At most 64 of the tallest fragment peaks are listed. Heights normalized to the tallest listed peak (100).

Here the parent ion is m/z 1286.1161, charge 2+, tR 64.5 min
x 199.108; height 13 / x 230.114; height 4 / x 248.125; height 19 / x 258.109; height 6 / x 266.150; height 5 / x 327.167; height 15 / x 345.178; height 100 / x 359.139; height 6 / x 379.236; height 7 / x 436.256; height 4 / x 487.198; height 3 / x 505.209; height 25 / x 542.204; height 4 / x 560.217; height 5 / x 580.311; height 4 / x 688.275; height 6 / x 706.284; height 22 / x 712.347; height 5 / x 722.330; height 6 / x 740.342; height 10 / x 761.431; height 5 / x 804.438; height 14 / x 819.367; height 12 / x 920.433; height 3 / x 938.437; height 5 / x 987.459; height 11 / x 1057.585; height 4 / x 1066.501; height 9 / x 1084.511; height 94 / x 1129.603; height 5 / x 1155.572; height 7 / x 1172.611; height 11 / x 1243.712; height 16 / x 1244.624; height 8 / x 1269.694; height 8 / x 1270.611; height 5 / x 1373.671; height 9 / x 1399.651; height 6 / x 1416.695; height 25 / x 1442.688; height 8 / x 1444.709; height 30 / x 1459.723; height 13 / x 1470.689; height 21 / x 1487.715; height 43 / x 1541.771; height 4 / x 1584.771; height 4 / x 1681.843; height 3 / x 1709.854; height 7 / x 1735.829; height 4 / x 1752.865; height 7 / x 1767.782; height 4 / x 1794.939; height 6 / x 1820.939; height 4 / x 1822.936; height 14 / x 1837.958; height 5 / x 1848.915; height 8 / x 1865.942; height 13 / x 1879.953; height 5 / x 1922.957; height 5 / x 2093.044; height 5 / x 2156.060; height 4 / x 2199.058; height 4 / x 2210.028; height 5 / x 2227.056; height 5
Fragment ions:
199.108: internal PT
230.114: y2-H2O
248.125: y2
266.150: internal APP
327.167: y3-H2O
345.178: y3
359.139: internal C[Carbamidomethyl]PT
379.236: internal PPAL
436.256: internal PPALG
487.198: y4-H2O
505.209: y4
688.275: y7-H2O
706.284: y7
804.438: b6
819.367: y8
987.459: y10
1057.585: b9
1066.501: y11-H2O
1084.511: y11
1155.572: b10-NH3
1172.611: b10
1270.611: b11-NH3
1399.651: b12-NH3
1459.723: a13
1470.689: b13-NH3
1487.715: b13
1584.771: b14
1735.829: b16-NH3
1752.865: b16
1767.782: y18
1837.958: a17
1848.915: b17-NH3
1865.942: b17
1922.957: b18
2199.058: a21
2210.028: b21-NH3
2227.056: b21
Rank 1: [Carbamidomethyl]-KELGYRPGVDDEAPPALGGSC[Carbamidomethyl]PTQ (45%) / KE[Carbamidomethyl]LGYRPGVDDEAPPALGGSC[Carbamidomethyl]PTQ (15%) / K[Carbamidomethyl]ELGYRPGVDDEAPPALGGSC[Carbamidomethyl]PTQ (10%)
The doubt is over which residue is modified.
Neutral mass: 2570.218 Da

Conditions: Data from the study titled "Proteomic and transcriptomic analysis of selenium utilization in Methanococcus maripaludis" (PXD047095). Origin (species): Methanococcus maripaludis. The study asks which genes and proteins of the methanogenic archaeon Methanococcus maripaludis respond to selenium supply. Five replicate cultures grown with selenite (culture 0) were serially passaged eight times in selenium-free medium (cultures 1 to 8), and the proteome and transcriptome of selenium-adequate and selenium-depleted cells were compared. Selenium sources and putative transporter mutants were further tested with a reporter strain. Sample conditions: strain: JJ (DSM 2067); genome: CP026606; material: cells; medium: McSe medium. Peptides were generated by digestion with trypsin. MS instrument: Q Exactive | fragmentation: HCD.